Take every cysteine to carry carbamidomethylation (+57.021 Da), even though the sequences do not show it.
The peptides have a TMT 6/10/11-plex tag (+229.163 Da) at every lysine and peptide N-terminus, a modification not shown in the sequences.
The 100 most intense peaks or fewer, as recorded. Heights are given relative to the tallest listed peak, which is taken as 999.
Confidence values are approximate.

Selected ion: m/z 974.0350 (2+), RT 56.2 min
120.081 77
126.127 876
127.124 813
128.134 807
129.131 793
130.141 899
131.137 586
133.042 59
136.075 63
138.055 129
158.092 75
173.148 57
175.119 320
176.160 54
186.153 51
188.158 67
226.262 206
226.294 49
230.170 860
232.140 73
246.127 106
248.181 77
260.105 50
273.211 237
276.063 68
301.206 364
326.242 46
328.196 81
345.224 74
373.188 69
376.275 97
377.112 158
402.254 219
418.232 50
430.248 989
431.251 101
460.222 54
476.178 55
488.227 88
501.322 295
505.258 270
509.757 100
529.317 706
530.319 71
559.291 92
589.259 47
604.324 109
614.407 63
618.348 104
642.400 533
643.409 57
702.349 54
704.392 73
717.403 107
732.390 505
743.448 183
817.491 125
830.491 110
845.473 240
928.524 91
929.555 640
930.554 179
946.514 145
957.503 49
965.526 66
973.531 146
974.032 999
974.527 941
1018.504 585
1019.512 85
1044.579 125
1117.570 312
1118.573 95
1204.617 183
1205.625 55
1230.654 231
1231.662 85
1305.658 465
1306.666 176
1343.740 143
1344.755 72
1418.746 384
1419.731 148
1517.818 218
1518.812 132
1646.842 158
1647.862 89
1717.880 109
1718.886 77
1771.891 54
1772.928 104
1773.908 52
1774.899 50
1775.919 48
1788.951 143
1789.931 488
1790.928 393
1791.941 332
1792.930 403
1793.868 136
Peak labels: tag reporter (126.127), tag reporter (127.124), tag reporter (128.134), tag reporter (129.131), tag reporter (130.141), tag reporter (131.137), Imm-C(cam) (133.042), y1-NH3+ (158.092), y1+ (175.119), intact tag (230.170), y2+ (232.140), internal-VC (260.105), a1+ (273.211), internal-CD (276.063), b1+ (301.206), internal-VLL (326.242), y3-NH3+ (328.196), y3+ (345.224), internal-LVC (373.188), internal-TCD (377.112), a2+ (402.254), b2+ (430.248), b2+ M+1 (431.251), internal-TCDV (476.178), y4-NH3+ (488.227), a3+ (501.322), y4+ (505.258), b3+ (529.317), b3+ M+1 (530.319), y5+ (604.324), a4+ (614.407), b4+ (642.400), b4+ M+1 (643.409), y6+ (717.403), b5+ (743.448), y7+ (830.491), y8+ (929.555), y8+ M+1 (930.554), parent-NH3++ (965.526), parent++ (974.032), parent++ M+1 (974.527), b7+ (1018.504), b7+ M+1 (1019.512), y9+ (1044.579), b8+ (1117.570), b8+ M+1 (1118.573), y10+ (1204.617), y10+ M+1 (1205.625), b9+ (1230.654), b9+ M+1 (1231.662), y11+ (1305.658), y11+ M+1 (1306.666), b10+ (1343.740), b10+ M+1 (1344.755), y12+ (1418.746), y13+ (1517.818), y13+ M+1 (1518.812), y14+ (1646.842), b14+ (1772.928)
Top hit: AEVITCDVLLVCIGR, probability 99%
PTMs: only the fixed ones
Theoretical neutral mass: 1946.0532 Da
Explained intensity: 77%
Bond coverage: 14 of 14
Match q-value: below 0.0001
Organism: Homo sapiens
Residues whose order the peaks leave open: none

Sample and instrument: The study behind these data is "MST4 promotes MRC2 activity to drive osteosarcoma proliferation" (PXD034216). The analysed material came from Homo sapiens. Sample conditions: strain: SaOS-2; material: osteosarcoma cells; tmt mix: MST4 overexpression and empty vector control, three replicates each. The sample was digested using trypsin. Recorded with HCD fragmentation (instrument: Orbitrap Fusion).